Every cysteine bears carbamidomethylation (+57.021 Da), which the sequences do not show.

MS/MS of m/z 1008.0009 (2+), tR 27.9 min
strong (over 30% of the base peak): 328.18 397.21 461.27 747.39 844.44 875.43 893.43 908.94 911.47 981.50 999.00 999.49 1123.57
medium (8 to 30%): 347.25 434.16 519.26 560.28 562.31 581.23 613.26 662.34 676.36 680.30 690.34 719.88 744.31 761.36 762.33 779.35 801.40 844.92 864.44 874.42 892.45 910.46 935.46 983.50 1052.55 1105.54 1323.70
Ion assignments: 461.27 y(4) | 562.31 y(5) | 676.36 y(6) | 747.39 y(7) | 910.46 y(8) | 690.34 b(6) | 1105.54 b(11) | 892.45 y(8)-H2O | 893.43 y(8)-NH3 | 999.00 precursor-H2O^2+ | 999.49 precursor-NH3^2+
Candidate peptides:
1. IVEAYNSIGASYANTDKAK [high]
Modified residues: none
Theoretical neutral mass: 2014.0007 Da
Intensity explained: 30%
Backbone bonds with an ion: 6 of 18
Stretches of unproven order: I1-N6, S7-S11, D16-K19

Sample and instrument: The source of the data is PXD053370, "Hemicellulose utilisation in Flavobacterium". The biological material was derived from Flavobacterium sp. F52. Digestion was done with trypsin. Analysis was carried out on Orbitrap Fusion.